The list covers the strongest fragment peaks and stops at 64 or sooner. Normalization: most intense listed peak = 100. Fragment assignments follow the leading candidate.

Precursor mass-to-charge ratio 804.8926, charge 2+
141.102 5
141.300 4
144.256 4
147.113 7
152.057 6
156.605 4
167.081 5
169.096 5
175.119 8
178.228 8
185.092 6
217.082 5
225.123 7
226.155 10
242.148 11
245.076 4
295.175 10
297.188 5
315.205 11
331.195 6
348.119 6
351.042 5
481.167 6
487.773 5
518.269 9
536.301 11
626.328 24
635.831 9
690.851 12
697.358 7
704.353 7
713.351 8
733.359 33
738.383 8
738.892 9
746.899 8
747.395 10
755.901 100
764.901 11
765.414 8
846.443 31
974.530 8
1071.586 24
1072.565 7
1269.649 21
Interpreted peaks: [(175.119, "y1 +R"), (518.269, "y5"), (733.359, "y7 +SQ"), (846.443, "y8 +L"), (974.530, "y9 +K"), (487.773, "y9 2+"), (1071.586, "y10 +P"), (536.301, "y10 2+"), (242.148, "b2 +LQ"), (1269.649, "y12-H3PO4"), (225.123, "b2-NH3"), (755.901, "prec-H3PO4 2+"), (226.155, "internal PK")]
Peptide call: LQES(ph)PKLSQANGTR 0.99
Modified residues: phosphorylation on S4
Molecular formula: C63H110N21O26P
Monoisotopic mass: 1607.7668 Da
Precursor error: +2.4 ppm
Cleavages seen: 7 of 13
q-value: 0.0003
Measured neutral mass: 1607.771 Da
Residues the ladder does not order: L1-Q2, E3-S4, S8-Q9, A10-T13

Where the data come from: Sample source (organism): Mus musculus. Sample conditions: strain: C57; material: sensorimotor cortex homogenate; treatment: alpha-synuclein preformed fibrils; time: 3 months post-injection; extract: phosphopeptide enrichment (PolyMAC). Digest: trypsin. Fragment spectra were generated by HCD and measured on Orbitrap Fusion Lumos.